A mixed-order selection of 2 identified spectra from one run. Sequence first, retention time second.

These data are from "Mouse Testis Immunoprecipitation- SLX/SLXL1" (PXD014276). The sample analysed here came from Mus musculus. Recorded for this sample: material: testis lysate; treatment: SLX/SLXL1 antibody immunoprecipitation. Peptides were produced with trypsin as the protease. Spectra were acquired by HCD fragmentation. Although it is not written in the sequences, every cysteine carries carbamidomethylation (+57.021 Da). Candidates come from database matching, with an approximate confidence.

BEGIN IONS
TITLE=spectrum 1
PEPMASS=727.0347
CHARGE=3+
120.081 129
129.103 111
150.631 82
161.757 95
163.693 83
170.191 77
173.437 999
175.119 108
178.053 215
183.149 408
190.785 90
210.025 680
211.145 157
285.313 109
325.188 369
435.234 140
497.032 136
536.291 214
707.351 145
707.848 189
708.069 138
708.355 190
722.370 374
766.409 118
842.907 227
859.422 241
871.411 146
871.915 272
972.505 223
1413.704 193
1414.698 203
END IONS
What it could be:
1) PINLGPSSPNTEIHWTPYR (99%)
Assigned peaks:
y1	175.119
a2	183.149
b2	211.145
b3	325.188
y3	435.234
y4	536.291
y11++	707.351
y11++ 13C	707.848
y11++ 13C2	708.355
y5	722.370
b8	766.409
y14++	842.907
y6	859.422
y15++	871.411
y15++ 13C	871.915
y7	972.505
y11	1413.704
y11 13C	1414.698
tR = 100.6 min

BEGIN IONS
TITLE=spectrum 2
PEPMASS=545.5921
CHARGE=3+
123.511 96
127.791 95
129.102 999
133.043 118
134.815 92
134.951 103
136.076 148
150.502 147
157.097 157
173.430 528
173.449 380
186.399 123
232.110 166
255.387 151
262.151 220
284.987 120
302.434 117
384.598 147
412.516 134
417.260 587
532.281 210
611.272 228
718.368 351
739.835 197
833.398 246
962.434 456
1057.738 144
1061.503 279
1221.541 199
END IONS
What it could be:
1) GVASVCVEDWN(deam)NRK (95%)
Assigned peaks:
a2	129.102
Imm-C(cam)	133.043
b2	157.097
y3	417.260
y4	532.281
y9++	611.272
y5	718.368
y12++	739.835
y6	833.398
y7	962.434
y8	1061.503
y9	1221.541
tR = 70.8 min